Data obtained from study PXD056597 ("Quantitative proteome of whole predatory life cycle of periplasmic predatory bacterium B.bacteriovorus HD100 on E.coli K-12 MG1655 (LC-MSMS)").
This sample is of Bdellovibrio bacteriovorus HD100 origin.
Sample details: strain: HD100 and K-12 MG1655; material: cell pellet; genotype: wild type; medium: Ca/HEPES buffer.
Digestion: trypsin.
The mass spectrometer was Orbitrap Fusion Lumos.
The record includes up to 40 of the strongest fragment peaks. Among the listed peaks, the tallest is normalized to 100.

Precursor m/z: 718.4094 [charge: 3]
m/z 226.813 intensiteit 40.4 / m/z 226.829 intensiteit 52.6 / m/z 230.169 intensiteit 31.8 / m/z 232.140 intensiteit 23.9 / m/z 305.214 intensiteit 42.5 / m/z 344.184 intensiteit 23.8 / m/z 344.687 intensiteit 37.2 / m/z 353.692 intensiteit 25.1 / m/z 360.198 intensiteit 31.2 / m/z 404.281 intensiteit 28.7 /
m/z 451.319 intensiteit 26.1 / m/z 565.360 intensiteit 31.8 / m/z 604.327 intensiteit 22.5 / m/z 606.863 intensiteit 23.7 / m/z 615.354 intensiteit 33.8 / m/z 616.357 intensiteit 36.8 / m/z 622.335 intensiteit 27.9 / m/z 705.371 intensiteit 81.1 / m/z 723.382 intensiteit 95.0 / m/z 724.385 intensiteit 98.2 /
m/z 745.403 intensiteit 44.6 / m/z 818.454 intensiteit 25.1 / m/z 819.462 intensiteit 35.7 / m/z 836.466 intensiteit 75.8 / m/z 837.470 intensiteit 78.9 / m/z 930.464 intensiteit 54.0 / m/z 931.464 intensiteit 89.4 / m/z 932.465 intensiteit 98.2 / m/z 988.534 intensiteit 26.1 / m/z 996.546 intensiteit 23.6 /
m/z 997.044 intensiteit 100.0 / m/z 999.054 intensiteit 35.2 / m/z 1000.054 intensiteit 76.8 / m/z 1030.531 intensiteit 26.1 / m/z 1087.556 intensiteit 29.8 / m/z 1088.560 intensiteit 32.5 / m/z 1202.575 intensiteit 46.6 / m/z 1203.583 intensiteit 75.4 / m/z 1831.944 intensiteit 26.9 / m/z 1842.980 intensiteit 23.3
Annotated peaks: 451.319 (y1 +K(tmtpro)); 565.360 (y2 +N); 818.454 (y8++); 404.281 (b1 +(tmtpro)-V); 606.863 (b5++); 305.214 (intact tag)
Ranked matches:
  (tmtpro)-VNFK(tmtpro)DNDFNK(tmtpro) 90%
Mods: a TMTpro tag on the N-terminus, a TMTpro tag on K4 and a TMTpro tag on K10
Elemental formula: C79[13C]21H156N18[15N]6O27
Calculated monoisotopic mass: 2152.2098 Da
Precursor mass error: -1.6 ppm
Matched intensity: 10%
Cleavages seen: 5 of 9
Protein match: Protein glutaminase domain-containing protein (Bd2842, Q6MJD7)
Location: 218-227
Organism: Bdellovibrio bacteriovorus
Another precursor seems to contribute: (tmtpro)-DTTTIIDGVGEEAAIQGR, 3+, precursor 717.38. Ions: 232.140 (y2); 360.198 (y3); 615.354 (y6); 622.335 (b3); 723.382 (b4); 836.466 (b5); 930.464 (y9)